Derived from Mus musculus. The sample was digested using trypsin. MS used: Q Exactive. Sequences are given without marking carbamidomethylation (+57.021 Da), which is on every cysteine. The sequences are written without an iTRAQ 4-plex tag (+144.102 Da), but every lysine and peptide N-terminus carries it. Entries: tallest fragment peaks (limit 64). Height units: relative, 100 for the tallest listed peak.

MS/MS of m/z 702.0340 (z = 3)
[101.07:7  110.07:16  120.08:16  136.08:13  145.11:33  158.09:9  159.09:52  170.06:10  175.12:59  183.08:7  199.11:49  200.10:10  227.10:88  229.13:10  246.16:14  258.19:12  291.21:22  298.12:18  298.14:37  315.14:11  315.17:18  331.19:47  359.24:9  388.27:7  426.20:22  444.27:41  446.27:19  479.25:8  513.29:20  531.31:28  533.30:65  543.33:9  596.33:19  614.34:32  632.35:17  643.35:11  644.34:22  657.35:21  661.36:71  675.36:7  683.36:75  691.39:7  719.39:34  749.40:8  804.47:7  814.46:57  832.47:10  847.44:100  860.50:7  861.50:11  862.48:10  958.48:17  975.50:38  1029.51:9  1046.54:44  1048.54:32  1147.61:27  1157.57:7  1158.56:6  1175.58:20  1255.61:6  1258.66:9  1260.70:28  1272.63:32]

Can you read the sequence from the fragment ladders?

A precursor at m/z 702.0340 with charge 3+ means a neutral mass of 2103.080 Da.

y series, C-terminal residue first, counted from water plus a proton (19.018):
y1 175.12: +156.10 = R
y2 246.16: +71.04 = A
y3 359.24: +113.08 = L/I
y4 446.27: +87.03 = S
y5 533.30: +87.03 = S
y6 661.36: +128.06 = Q
y7 847.44: +186.08 = W
y8 975.50: +128.06 = Q
y9 1046.54: +71.04 = A
y10 1175.58: +129.04 = E
y11 1272.63: +97.05 = P
Remainder from the last y ion to MH+: 831.46 = an open gap

b ladder as read from the N-terminus, with a proton (1.007) as the base:
b1 331.19: +330.18 = W with the terminal +144.10
b2 444.27: +113.08 = L/I
b3 531.31: +87.04 = S
b4 632.35: +101.04 = T
b5 719.39: +87.04 = S
b6 832.47: +113.08 = L/I

We match the spectrum to WLSTSIPEAQWQSSLAR, calculated mass 2103.087 Da. Note that the steps do not separate L from I.

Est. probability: 99%
Assignments: 175.12 y1 | 246.16 y2 | 359.24 y3 | 446.27 y4 | 533.30 y5 | 661.36 y6 | 847.44 y7 | 975.50 y8 | 1046.54 y9 | 1175.58 y10 | 1272.63 y11 | 331.19 b1 | 444.27 b2 | 531.31 b3 | 632.35 b4 | 719.39 b5 | 832.47 b6 | 158.09 y1-NH3 | 229.13 y2-NH3 | 643.35 y6-H2O | 644.34 y6-NH3 | 958.48 y8-NH3 | 479.25 y8-H2O^2 | 1029.51 y9-NH3 | 1157.57 y10-H2O | 1158.56 y10-NH3 | 1255.61 y11-NH3 | 513.29 b3-H2O | 614.34 b4-H2O | 814.46 b6-H2O | 691.39 a5 | 804.47 a6 | 199.11 int PE-CO | 200.10 int AQ | 227.10 int PE | 298.14 int PEA | 315.14 int QW | 426.20 int PEAQ | 101.07 Q immonium | 159.09 W immonium | 145.11 tag ion